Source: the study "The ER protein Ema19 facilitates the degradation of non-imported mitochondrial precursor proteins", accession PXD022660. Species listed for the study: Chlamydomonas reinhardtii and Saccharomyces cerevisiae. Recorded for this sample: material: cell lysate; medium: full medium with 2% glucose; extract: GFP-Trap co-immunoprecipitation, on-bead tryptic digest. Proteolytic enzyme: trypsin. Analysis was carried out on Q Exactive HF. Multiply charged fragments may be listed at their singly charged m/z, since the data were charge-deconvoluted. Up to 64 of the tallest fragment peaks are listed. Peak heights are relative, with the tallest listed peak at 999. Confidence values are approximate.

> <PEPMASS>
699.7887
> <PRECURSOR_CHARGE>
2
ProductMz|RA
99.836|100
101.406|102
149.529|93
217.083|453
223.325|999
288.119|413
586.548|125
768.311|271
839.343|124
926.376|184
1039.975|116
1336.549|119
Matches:
  SEAANSASEEM(+15.99)EK - highly likely
Chemical formula: C53H87N15O27S; Calculated monoisotopic mass: 1397.5617 Da; Error: +0.9 ppm; Cleavages seen: 5 of 12; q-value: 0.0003; Measured neutral mass: 1397.563 Da; Stretches of unproven order: S1-E2, A4-N5, S8-K13
Peak labels:
b2	217.08
b3	288.12
y6	768.31
y7	839.34
y8	926.38